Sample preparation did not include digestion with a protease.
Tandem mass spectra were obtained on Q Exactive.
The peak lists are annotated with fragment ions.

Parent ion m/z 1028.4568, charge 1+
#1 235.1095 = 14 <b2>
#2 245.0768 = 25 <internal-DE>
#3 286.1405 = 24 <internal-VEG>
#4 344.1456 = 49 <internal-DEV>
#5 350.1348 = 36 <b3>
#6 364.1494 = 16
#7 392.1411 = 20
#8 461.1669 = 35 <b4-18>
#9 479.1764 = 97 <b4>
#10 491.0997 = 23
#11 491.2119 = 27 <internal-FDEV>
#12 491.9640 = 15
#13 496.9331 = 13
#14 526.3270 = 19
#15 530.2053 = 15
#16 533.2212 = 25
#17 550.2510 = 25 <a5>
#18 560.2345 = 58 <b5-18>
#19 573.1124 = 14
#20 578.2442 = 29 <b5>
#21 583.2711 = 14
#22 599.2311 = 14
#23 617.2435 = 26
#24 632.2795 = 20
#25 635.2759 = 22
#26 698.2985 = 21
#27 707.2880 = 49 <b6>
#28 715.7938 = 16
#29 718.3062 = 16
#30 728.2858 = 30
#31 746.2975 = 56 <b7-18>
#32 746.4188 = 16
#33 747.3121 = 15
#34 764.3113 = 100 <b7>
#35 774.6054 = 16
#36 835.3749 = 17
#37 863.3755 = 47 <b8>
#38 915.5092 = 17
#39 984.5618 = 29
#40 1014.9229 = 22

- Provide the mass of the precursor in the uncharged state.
  Result 1027.450 Da; calc: (m/z − 1.00728) × 1.

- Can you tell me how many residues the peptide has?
  Number of residues: 9.

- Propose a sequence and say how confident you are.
  SFDEVEGVF (prob. 0.99)

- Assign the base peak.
  Assignment for m/z 764.3113: b7, i.e. the first 7 residues (SFDEVEG), charge 1+.

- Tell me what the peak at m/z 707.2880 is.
  What appears at m/z 707.2880 is b6, namely the first 6 residues (SFDEVE), charge 1+.

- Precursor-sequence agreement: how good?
  Against the calculated m/z of 1028.4571, the error is -0.3 ppm.

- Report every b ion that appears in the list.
  b2, b3, b4, b5, b6, b7 and b8.